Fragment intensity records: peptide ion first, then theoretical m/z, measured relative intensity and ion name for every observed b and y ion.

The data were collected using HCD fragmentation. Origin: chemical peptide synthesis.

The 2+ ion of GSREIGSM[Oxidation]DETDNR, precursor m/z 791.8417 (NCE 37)
175.119 (150) [y_1];
289.162 (999) [y_2];
301.162 (92) [b_3];
430.204 (61) [b_4];
505.237 (79) [y_4];
543.289 (37) [b_5];
634.279 (217) [y_5];
687.342 (38) [b_7];
749.306 (44) [y_6];
949.404 (37) [b_9];
1040.395 (29) [y_9];
1294.522 (39) [b_12]

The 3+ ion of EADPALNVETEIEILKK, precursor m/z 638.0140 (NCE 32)
147.113 (258) [y_1];
201.087 (179) [b_2];
275.208 (301) [y_2];
316.114 (74) [b_3];
372.255 (78) [y_6^2+];
388.292 (286) [y_3];
436.776 (35) [y_7^2+];
484.204 (41) [b_5];
487.300 (150) [y_8^2+];
501.376 (277) [y_4];
551.821 (88) [y_9^2+];
597.288 (43) [b_6];
601.356 (185) [y_10^2+];
630.419 (420) [y_5];
658.377 (433) [y_11^2+];
711.331 (115) [b_7];
714.919 (564) [y_12^2+];
743.503 (438) [y_6];
798.964 (999) [y_14^2+];
810.399 (66) [b_8];
856.477 (100) [y_15^2+];
872.545 (280) [y_7];
883.465 (98) [b_16^2+];
973.593 (739) [y_8];
1102.635 (853) [y_9];
1201.704 (236) [y_10];
1315.747 (331) [y_11];
1428.831 (87) [y_12]

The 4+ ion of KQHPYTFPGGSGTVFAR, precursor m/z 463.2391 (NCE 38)
132.078 (11) [b_3^3+];
175.119 (557) [y_1];
246.156 (250) [y_2];
246.650 (20) [y_4^2+];
257.161 (61) [b_2];
378.195 (92) [b_6^2+];
393.224 (999) [y_3];
394.220 (422) [b_3];
451.730 (183) [b_7^2+];
492.293 (432) [y_4];
593.341 (124) [y_5];
650.362 (138) [y_6];
755.383 (72) [b_6];
794.416 (18) [y_8];
902.452 (115) [b_7]

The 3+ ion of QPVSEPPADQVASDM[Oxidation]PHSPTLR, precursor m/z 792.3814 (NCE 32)
175.119 (52) [y_1];
226.119 (8) [b_2];
288.203 (8) [y_2];
325.187 (48) [b_3];
355.701 (56) [y_6^2+];
404.227 (98) [y_7^2+];
477.745 (41) [y_8^2+];
486.303 (145) [y_4];
535.258 (11) [y_9^2+];
541.262 (37) [b_5];
573.336 (155) [y_5];
578.774 (43) [y_10^2+];
614.293 (78) [y_11^2+];
663.827 (34) [y_12^2+];
710.394 (43) [y_6];
727.856 (25) [y_13^2+];
785.370 (45) [y_14^2+];
806.404 (19) [b_8];
807.447 (253) [y_7];
820.888 (20) [y_15^2+];
869.415 (156) [y_16^2+];
917.941 (999) [y_17^2+];
954.483 (74) [y_8];
982.463 (9) [y_18^2+];
1025.979 (32) [y_19^2+];
1049.490 (25) [b_10];
1069.510 (36) [y_9];
1075.513 (20) [y_20^2+];
1156.542 (88) [y_10];
1227.579 (115) [y_11];
1326.647 (24) [y_12];
1454.706 (10) [y_13]

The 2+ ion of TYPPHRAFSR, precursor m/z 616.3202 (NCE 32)
175.119 (177) [y_1];
265.118 (172) [b_2];
480.257 (82) [y_4];
484.265 (999) [y_8^2+];
565.796 (92) [y_9^2+];
870.469 (81) [y_7];
967.522 (82) [y_8]

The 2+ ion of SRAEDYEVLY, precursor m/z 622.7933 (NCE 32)
182.081 (184) [y_1];
244.140 (5) [b_2];
295.165 (154) [y_2];
361.659 (10) [b_6^2+];
426.180 (33) [b_7^2+];
444.220 (19) [b_4];
475.714 (6) [b_8^2+];
559.247 (149) [b_5];
722.310 (113) [b_6];
851.353 (999) [b_7];
950.421 (667) [b_8];
1063.505 (138) [b_9]

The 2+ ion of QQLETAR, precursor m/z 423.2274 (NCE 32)
175.119 (589) [y_1];
246.156 (174) [y_2];
347.204 (575) [y_3];
476.246 (805) [y_4];
589.330 (999) [y_5];
717.389 (60) [y_6]

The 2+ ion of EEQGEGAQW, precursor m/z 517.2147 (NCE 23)
205.097 (999) [y_1];
259.092 (42) [b_2];
333.156 (131) [y_2];
387.151 (45) [b_3];
461.214 (69) [y_4];
573.215 (127) [b_5];
630.237 (91) [b_6];
647.278 (56) [y_6];
904.380 (44) [y_8]